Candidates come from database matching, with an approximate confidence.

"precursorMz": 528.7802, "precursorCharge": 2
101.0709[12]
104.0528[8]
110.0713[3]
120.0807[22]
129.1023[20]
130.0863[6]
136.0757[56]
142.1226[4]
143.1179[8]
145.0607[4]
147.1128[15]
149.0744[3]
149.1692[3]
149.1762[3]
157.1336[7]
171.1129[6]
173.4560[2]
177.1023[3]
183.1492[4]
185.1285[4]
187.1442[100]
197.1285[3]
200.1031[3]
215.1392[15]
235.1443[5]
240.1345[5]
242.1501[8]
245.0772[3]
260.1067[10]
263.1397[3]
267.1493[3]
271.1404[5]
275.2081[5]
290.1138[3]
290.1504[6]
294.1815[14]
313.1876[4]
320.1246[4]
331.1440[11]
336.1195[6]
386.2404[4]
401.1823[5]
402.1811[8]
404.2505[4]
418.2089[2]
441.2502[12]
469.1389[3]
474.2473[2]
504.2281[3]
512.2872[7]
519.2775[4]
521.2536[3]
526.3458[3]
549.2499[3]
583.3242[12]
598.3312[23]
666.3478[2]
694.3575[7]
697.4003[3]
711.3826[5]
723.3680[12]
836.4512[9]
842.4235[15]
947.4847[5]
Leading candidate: TIMQAAFFK
Estimated confidence: 99%
Also possible: none close
Molecular formula: C50H77N11O12S | Calculated monoisotopic mass: 1055.5474 Da | Error: -1.5 ppm | Share of listed intensity explained: 56% | Bond coverage: 7 of 8 | Stretches of unproven order: T1-I2
Fragment assignments: 147.11 = y1+, 294.18 = y2+, 441.25 = y3+, 512.29 = y4+, 583.32 = y5+, 711.38 = y6+, 842.42 = y7+, 215.14 = b2+, 129.10 = y1-H2O+, 130.09 = y1-NH3+, 694.36 = y6-NH3+, 197.13 = b2-H2O+, 187.14 = a2+, 200.10 = QA internal, 260.11 = MQ internal, 271.14 = QAA internal, 290.15 = AAF internal, 331.14 = MQA internal, 402.18 = MQAA internal, 418.21 = QAAF internal, 101.07 = immonium Q, 104.05 = immonium M, 120.08 = immonium F

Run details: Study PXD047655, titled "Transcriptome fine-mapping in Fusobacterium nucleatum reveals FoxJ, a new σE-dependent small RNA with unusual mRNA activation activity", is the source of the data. The biological material was derived from Fusobacterium nucleatum subsp. nucleatum ATCC 23726. Experimental condition: strain: ATCC 23726; material: cells; genome: NZ_CP028109.1. Cleaved with trypsin. Fragment spectra were generated by HCD and measured on Orbitrap Fusion.